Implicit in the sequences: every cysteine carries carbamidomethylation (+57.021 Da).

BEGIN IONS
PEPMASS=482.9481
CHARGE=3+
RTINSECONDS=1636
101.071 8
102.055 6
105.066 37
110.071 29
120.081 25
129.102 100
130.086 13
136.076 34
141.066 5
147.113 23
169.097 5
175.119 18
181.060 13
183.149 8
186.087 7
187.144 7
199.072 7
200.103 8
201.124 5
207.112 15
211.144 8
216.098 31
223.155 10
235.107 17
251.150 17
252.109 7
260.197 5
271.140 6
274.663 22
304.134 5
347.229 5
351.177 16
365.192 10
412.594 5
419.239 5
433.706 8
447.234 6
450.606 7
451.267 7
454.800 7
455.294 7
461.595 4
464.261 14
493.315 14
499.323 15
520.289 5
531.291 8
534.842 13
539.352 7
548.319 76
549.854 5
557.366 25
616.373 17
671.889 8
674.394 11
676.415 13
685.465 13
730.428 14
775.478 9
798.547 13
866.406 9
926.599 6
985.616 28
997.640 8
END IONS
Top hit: SQYAAQIKPLSLK (99%)
Explained intensity: 40%
Bond coverage: 10 of 12
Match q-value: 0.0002
Order not fixed by the main ion series: S1-Q2, P9-L10
Assigned peaks:
147.11,y1 +K
260.20,y2 +L
347.23,y3 +S
557.37,y5 +PL
685.47,y6 +K
798.55,y7 +I
926.60,y8 +Q
997.64,y9 +A
499.32,y9++
534.84,y10++ +A
616.37,y11++ +Y
216.10,b2 +SQ
129.10,y1-H2O
130.09,y1-NH3
539.35,y5-H2O
454.80,y8-H2O++
455.29,y8-NH3++
671.89,y12-NH3++
199.07,b2-NH3
271.14,int AAQ
101.07,immonium Q
136.08,immonium Y
Probable co-eluting peptide: VNHLPLVKPYLR (3+), giving y1 175.12, b3 351.18, y3 451.27, b4 464.26, y4 548.32, b6 674.39, y5 676.42, y6 775.48, y8 985.62

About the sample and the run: This one is from Pocillopora acuta. The sample: material: whole larvae (pool of 10); time: stage 4 settler. The peptides result from digestion with trypsin. Tandem mass spectra were obtained on Q Exactive HF by means of HCD fragmentation.